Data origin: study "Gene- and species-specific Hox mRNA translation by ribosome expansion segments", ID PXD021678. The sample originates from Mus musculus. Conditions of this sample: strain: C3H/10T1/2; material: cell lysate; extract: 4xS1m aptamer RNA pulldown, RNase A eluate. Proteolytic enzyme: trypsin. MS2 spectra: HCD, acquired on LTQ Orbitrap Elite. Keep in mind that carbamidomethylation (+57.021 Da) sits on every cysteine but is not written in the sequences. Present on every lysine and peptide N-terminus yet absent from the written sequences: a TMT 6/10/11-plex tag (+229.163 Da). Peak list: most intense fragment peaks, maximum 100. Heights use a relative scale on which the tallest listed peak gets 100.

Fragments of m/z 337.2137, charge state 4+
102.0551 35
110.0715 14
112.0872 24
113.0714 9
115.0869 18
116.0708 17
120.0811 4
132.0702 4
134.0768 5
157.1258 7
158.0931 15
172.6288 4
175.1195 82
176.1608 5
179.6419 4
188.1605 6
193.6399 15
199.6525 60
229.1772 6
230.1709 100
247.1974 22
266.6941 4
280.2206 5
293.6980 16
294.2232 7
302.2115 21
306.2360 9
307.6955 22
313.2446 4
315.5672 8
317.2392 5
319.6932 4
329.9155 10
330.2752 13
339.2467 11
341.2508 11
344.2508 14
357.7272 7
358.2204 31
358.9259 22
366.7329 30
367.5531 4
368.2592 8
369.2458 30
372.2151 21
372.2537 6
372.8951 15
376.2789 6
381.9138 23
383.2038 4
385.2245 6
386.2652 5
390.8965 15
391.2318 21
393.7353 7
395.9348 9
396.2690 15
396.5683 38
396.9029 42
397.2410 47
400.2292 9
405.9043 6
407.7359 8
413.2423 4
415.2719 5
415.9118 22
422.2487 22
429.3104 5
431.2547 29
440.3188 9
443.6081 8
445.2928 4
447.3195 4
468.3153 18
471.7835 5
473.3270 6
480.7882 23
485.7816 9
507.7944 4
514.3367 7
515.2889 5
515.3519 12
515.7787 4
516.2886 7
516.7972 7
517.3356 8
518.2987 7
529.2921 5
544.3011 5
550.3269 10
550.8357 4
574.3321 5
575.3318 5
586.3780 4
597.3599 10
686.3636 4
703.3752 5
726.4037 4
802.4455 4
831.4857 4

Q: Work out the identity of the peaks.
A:
175.1195 y1
266.6941 y2^2
302.2115 y3^2
366.7329 y4^2
431.2547 y5^2
480.7882 y6^2
193.6399 b1^2
307.6955 b3^2
372.2151 b4^2
407.7359 b5^2
158.0931 y1-NH3
515.3519 y2-NH3
293.6980 y3-NH3^2
357.7272 y4-H2O^2
358.2204 y4-NH3^2
422.2487 y5-H2O^2
471.7835 y6-H2O^2
468.3153 b2-NH3
597.3599 b3-NH3
726.4037 b4-NH3
102.0551 imm E
112.0872 imm R-NH3
230.1709 tag ion

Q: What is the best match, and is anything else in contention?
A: RVEEAKR [0.99]

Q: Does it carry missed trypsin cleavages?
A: The count is 2, after R1 and K6.